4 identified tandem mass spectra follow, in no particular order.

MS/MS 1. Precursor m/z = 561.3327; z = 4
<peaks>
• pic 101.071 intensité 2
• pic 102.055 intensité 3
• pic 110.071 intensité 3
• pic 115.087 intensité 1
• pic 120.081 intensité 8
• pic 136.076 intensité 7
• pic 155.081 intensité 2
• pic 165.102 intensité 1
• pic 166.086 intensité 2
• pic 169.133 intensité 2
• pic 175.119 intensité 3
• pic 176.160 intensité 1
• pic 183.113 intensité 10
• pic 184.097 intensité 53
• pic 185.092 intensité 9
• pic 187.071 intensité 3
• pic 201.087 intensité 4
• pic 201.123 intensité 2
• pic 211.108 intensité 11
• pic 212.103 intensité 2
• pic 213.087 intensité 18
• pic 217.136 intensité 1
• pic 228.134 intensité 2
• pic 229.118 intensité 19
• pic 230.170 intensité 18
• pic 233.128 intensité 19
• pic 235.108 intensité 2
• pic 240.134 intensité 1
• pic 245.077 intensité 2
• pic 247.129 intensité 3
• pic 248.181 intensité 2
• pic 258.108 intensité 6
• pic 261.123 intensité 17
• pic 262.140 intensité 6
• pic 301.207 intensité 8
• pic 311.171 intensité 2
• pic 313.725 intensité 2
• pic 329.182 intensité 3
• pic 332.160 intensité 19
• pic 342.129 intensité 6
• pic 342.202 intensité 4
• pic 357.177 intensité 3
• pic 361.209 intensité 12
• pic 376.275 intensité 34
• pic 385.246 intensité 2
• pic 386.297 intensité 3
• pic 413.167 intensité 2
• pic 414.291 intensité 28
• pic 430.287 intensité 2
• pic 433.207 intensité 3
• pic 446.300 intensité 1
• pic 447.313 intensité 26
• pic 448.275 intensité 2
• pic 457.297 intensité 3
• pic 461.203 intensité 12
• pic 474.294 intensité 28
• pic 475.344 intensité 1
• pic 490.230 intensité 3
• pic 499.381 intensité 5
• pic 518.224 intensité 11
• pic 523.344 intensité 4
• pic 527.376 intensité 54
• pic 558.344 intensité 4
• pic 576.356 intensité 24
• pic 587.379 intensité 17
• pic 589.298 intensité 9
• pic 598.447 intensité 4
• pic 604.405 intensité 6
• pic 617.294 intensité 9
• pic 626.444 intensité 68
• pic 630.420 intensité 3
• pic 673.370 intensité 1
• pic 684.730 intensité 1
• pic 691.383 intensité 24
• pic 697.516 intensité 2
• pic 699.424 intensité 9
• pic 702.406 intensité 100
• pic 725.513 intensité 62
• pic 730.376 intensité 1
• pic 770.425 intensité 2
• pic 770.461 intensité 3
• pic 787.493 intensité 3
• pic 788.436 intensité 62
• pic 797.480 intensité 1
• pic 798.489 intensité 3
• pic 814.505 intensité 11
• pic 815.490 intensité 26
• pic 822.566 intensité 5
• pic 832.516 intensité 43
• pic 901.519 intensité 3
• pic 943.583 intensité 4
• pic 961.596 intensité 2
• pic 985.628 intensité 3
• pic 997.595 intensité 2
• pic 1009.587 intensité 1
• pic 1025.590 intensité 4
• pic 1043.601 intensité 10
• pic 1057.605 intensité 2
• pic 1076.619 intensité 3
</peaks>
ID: (tmt)-ALIVVPYAEGVIPDEAK(tmt), probability 99%
Error: -0.4 ppm | Bond coverage: 14 of 16 | Order not shown by the fragments: A8-E9, G10-V11
Peak labels: 102.055 imm E, 136.076 imm Y, 185.092 internal-PD-CO, 187.071 internal-EG, 201.087 internal-AE, 213.087 internal-PD, 230.170 intact tag, 233.128 internal-PY-CO, 235.108 internal-YA, 245.077 internal-DE, 258.108 internal-AEG, 261.123 internal-PY, 301.207 b1+, 332.160 internal-PYA, 342.129 internal-PDE, 357.177 internal-AEGV, 376.275 y1+, 386.297 a2+, 413.167 internal-PDEA, 414.291 b2+, 430.287 y2-NH3+, 447.313 y2+, 461.203 internal-PYAE, 499.381 a3+, 518.224 internal-PYAEG, 527.376 b3+, 558.344 y3-H2O+, 576.356 y3+, 598.447 a4+, 617.294 internal-PYAEGV, 626.444 b4+, 673.370 y4-H2O+, 691.383 y4+, 697.516 a5+, 725.513 b5+, 770.425 y5-H2O+, 788.436 y5+, 822.566 b6+, 901.519 y6+, 985.628 b7+, 1057.605 y8+

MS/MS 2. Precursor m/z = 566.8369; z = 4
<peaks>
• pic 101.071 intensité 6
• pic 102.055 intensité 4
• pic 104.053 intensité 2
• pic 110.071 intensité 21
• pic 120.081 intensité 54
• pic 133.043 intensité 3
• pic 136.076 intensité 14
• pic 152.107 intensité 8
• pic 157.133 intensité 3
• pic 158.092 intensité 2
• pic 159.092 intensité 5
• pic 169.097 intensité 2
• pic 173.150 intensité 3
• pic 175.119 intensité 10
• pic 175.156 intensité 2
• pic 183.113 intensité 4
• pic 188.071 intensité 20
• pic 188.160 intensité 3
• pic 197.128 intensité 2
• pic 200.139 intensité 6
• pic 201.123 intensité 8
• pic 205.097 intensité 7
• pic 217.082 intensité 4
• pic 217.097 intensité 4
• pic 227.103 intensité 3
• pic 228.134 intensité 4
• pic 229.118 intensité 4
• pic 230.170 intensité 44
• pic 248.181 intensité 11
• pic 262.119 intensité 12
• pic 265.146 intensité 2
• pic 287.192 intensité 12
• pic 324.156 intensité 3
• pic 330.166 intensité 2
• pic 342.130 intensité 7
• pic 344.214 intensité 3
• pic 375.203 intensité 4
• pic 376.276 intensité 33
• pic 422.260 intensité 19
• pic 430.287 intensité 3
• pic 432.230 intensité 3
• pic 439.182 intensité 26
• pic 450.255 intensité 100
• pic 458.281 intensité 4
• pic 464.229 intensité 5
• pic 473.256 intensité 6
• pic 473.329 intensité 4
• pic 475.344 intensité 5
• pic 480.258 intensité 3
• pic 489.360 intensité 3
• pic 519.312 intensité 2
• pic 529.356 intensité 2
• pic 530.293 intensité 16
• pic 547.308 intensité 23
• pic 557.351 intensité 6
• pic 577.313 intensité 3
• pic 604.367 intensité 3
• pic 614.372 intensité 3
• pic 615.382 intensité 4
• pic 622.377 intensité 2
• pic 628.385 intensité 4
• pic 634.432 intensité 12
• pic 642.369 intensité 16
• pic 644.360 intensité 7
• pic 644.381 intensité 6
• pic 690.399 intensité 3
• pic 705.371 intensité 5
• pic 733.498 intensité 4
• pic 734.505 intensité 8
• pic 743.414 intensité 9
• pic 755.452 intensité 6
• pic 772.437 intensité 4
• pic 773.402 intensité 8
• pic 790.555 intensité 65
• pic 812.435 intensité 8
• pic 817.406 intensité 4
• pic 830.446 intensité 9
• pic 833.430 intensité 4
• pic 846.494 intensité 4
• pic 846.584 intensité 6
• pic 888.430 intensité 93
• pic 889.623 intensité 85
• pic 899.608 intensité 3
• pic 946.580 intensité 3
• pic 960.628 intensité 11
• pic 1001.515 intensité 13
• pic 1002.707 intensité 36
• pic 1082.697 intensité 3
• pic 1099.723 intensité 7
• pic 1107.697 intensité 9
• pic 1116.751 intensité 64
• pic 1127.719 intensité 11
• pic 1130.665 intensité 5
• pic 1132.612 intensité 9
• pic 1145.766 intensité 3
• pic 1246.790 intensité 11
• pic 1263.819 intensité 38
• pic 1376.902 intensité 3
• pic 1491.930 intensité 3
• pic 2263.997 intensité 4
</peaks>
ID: (tmt)-GYPPEDIFNLVGK(tmt)K(tmt), probability 99%
Error: +0.0 ppm | Bond coverage: 12 of 13 | Order not shown by the fragments: G12-K13
Peak labels: 102.055 imm E, 120.081 imm F, 136.076 imm Y, 200.139 internal-NL-CO, 201.123 internal-DI-CO, 227.103 internal-PE, 228.134 internal-NL, 229.118 internal-DI, 230.170 intact tag, 262.119 internal-FN, 287.192 b1+, 324.156 internal-PPE, 342.130 internal-PED, 375.203 internal-IFN, 376.276 y1+, 422.260 a2+, 439.182 internal-PPED, 450.255 b2+, 519.312 a3+, 547.308 b3+, 644.360 b4+, 755.452 precursor+++, 773.402 b5+, 790.555 y3+, 888.430 b6+, 889.623 y4+, 1001.515 b7+, 1002.707 y5+, 1099.723 y6-NH3+, 1116.751 y6+, 1246.790 y7-NH3+, 1263.819 y7+, 1376.902 y8+, 1491.930 y9+

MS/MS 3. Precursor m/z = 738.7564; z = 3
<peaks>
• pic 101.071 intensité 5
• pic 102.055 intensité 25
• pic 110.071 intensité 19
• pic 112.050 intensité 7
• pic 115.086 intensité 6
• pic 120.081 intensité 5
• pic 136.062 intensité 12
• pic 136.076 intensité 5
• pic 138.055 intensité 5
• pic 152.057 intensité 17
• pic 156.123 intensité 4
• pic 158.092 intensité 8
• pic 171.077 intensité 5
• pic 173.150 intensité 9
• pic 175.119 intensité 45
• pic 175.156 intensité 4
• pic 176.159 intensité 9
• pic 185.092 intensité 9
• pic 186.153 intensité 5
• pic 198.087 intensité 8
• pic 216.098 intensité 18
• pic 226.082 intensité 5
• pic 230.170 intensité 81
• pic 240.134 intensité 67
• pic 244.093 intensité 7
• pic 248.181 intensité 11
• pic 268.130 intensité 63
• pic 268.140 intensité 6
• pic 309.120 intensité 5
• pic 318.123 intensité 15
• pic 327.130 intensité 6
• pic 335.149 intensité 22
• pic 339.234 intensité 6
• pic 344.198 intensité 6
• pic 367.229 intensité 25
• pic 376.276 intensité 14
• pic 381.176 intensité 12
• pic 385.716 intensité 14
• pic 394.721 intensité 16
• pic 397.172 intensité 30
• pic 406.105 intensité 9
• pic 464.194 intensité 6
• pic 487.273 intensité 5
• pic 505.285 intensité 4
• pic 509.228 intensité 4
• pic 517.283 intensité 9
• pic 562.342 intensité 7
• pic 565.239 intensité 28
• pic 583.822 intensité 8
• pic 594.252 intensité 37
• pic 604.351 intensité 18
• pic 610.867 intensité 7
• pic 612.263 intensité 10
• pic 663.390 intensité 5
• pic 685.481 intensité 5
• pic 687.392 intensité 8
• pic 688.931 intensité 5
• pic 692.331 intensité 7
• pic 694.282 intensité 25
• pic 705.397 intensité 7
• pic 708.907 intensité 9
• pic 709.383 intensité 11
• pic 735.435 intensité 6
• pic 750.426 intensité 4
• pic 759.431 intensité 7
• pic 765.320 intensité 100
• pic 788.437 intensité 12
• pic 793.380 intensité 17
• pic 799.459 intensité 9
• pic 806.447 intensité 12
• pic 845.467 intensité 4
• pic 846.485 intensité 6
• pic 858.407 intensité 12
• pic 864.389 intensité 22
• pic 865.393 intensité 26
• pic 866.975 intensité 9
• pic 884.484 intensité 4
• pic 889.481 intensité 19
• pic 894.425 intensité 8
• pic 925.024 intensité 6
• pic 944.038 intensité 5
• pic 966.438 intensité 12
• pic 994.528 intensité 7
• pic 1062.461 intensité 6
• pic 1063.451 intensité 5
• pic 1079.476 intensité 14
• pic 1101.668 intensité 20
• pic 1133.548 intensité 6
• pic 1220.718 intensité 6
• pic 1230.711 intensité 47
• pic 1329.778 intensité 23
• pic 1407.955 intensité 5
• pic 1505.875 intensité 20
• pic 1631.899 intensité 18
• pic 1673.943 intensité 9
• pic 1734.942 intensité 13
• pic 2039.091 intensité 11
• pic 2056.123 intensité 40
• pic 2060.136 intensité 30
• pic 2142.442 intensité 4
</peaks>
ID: (tmt)-HINDWVAEK(tmt)TEGK(tmt), probability 90%
Error: +2.7 ppm | Bond coverage: 7 of 12 | Order not shown by the fragments: N3-D4, W5-V6, A7-K9, E11-G12
Peak labels: 102.055 imm E, 110.071 imm H, 230.170 intact tag, 339.234 a1+, 367.229 b1+, 376.276 y1+, 562.342 y3+, 610.867 y7++, 663.390 y4+, 709.383 b4+, 994.528 b6+, 1220.718 y7+, 1505.875 y9+, 1734.942 y11+

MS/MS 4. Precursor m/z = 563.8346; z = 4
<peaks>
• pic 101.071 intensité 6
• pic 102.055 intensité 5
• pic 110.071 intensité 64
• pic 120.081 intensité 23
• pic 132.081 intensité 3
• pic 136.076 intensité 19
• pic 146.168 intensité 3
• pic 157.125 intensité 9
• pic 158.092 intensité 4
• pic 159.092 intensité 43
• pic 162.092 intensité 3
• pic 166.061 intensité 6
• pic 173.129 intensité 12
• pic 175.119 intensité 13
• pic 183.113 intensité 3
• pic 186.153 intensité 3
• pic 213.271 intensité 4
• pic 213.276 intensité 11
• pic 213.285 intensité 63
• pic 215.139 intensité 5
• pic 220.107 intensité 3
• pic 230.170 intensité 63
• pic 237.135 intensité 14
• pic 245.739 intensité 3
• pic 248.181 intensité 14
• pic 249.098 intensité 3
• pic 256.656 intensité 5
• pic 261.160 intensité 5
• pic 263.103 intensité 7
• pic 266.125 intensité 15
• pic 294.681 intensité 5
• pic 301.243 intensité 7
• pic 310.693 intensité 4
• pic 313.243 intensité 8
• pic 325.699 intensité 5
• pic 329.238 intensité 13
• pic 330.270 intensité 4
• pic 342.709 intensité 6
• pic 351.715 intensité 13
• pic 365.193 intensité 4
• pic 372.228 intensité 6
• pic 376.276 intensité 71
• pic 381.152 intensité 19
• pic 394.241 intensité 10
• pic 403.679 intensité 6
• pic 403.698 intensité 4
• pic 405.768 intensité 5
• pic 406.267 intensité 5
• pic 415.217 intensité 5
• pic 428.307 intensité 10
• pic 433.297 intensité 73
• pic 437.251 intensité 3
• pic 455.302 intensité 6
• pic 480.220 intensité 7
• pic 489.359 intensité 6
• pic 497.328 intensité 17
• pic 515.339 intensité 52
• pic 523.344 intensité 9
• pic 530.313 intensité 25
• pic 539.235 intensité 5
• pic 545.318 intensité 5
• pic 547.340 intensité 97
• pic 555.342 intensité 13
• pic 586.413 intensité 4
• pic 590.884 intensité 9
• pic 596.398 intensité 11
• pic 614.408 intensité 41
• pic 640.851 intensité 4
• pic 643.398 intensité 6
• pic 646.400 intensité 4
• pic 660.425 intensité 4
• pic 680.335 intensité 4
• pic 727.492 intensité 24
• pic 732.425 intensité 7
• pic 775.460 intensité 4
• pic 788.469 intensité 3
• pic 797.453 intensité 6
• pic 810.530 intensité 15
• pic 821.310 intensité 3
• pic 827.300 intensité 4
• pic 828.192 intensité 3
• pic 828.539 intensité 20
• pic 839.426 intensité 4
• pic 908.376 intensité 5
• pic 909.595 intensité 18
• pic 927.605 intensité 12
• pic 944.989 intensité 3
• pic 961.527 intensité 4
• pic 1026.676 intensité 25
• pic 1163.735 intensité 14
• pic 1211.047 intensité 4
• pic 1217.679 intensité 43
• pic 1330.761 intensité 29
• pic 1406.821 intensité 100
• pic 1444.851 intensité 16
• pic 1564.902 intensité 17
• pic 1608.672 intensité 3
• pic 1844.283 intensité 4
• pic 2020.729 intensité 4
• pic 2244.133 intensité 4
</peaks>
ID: (tmt)-VVSVLTVVHQDWLNGK(tmt), probability 99%
Error: -0.1 ppm | Bond coverage: 15 of 15 | Order not shown by the fragments: none
Peak labels: 101.071 imm Q, 110.071 imm H, 159.092 imm W, 215.139 internal-LT, 230.170 intact tag, 237.135 internal-VH, 266.125 internal-HQ, 301.243 a1+, 329.238 b1+, 365.193 internal-VHQ, 376.276 y1+, 381.152 internal-HQD, 428.307 b2+, 433.297 y2+, 437.251 internal-TVVH, 480.220 internal-VHQD, 497.328 b3-H2O+, 515.339 b3+, 530.313 y3-NH3+, 547.340 y3+, 586.413 a4+, 596.398 b4-H2O+, 614.408 b4+, 643.398 y4-NH3+, 646.400 b10++, 660.425 y4+, 727.492 b5+, 810.530 b6-H2O+, 828.539 b6+, 909.595 b7-H2O+, 927.605 b7+, 961.527 y6+, 1026.676 b8+, 1163.735 b9+, 1406.821 b11+

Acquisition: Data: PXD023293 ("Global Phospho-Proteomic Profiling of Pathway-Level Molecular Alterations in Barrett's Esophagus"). The analysed material came from Homo sapiens. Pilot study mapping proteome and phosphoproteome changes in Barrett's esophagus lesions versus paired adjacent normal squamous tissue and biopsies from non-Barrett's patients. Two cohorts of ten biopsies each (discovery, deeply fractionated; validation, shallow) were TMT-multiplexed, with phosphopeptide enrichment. The proteins underwent trypsin digestion. The spectra were recorded on Q Exactive HF-X. These are deconvoluted peaks, so an ion of higher charge, the precursor included, can appear at its 1+ m/z.